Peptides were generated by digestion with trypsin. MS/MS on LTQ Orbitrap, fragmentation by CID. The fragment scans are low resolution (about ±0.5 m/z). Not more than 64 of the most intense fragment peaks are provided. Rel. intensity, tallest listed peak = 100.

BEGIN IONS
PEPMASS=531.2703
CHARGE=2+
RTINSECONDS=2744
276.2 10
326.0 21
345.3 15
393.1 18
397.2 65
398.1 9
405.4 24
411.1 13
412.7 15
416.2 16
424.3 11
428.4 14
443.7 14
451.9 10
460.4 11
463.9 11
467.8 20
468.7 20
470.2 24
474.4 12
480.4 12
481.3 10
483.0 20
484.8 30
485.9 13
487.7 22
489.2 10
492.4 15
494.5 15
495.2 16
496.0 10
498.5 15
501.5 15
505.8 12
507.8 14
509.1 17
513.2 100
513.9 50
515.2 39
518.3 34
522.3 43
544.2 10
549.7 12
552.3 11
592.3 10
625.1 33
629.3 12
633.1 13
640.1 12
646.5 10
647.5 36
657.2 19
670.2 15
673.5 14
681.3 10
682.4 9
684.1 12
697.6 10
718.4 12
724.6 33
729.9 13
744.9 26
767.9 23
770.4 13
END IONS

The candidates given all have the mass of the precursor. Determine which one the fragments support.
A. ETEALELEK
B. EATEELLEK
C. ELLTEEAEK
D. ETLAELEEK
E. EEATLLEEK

D (ETLAELEEK). b and y ions matched in the spectrum: 5 for A, 2 for B, 1 for C, 8 for D and 5 for E.

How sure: 99%
Annotation: 276.2 -> y2+; 405.4 -> y3+; 518.3 -> y4+; 647.5 -> y5+; 718.4 -> y6+; 544.2 -> b5+; 522.3 -> p-H2O++